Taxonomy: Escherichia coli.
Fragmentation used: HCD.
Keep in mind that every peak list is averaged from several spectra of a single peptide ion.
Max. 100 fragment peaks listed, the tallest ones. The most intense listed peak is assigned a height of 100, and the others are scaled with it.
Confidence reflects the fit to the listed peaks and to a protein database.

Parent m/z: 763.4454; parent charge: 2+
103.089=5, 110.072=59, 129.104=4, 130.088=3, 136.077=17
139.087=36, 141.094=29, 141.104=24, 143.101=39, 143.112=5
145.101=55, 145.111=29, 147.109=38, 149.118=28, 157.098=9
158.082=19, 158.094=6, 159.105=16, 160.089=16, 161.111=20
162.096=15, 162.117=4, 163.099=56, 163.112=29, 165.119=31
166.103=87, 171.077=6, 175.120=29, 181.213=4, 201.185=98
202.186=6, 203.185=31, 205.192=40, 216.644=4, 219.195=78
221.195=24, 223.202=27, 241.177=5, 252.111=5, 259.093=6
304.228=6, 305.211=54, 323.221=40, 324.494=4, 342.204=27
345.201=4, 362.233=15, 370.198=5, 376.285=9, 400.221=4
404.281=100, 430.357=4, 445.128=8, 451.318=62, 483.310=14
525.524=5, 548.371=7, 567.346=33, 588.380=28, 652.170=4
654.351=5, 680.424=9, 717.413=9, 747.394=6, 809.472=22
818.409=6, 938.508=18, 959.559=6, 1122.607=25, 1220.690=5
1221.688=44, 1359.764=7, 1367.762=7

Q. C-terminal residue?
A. Lysine, written K.

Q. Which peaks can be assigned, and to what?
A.
451.318	y1 +K[iTRAQ8plex]
588.380	y2 +H
717.413	y3 +E
959.559	y5 +LE
1122.607	y6 +Y
404.281	b1 +[iTRAQ8plex]-V
567.346	b2 +Y
680.424	b3 +L
809.472	b4 +E
938.508	b5 +E
376.285	a1
110.072	immonium H
136.077	immonium Y
305.211	intact tag

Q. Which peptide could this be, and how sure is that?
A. [iTRAQ8plex]-VYLEEHK[iTRAQ8plex] (99%)

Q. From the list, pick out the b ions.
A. b1, b2, b3, b4 and b5.

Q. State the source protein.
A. Glucokinase (glk, P0A6V8), residues 47 to 53.

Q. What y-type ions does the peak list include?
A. y1, y2, y3, y5 and y6.

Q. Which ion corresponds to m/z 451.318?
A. That's y1 at m/z 451.318, in other words the last residue (K), charge 1+.